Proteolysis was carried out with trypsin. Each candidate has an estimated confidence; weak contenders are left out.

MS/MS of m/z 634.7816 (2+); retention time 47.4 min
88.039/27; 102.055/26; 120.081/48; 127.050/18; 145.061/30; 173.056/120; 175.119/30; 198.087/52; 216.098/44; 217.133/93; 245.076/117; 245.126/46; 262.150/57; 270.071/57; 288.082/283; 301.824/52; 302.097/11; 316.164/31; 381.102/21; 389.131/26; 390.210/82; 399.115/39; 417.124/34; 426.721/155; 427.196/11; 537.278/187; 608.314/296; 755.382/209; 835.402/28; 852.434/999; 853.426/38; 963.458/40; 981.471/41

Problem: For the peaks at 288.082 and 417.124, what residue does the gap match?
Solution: A difference of 129.042 is observed; it matches glutamate (E), residue mass 129.043.

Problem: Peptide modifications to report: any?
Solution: None.

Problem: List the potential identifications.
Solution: DGDEPFAFQSR
Certainty: 0.99

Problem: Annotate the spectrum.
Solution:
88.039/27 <a1>; 102.055/26 <imm(E)>; 120.081/48 <imm(F)>; 127.050/18 <?>; 145.061/30 <a2>; 173.056/120 <b2>; 175.119/30 <y1>; 198.087/52 <internal QS-H2O>; 216.098/44 <internal QS>; 217.133/93 <?>; 245.076/117 <internal DE>; 245.126/46 <y2-NH3>; 262.150/57 <y2>; 270.071/57 <b3-H2O>; 288.082/283 <b3>; 301.824/52 <?>; 302.097/11 <internal GDE>; 316.164/31 <internal PFA>; 381.102/21 <?>; 389.131/26 <a4>; 390.210/82 <y3>; 399.115/39 <b4-H2O>; 417.124/34 <b4>; 426.721/155 <y7^2+>; 427.196/11 <?>; 537.278/187 <y4>; 608.314/296 <y5>; 755.382/209 <y6>; 835.402/28 <y7-NH3>; 852.434/999 <y7>; 853.426/38 <?>; 963.458/40 <y8-H2O>; 981.471/41 <y8>

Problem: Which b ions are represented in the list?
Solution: b2, b3 and b4.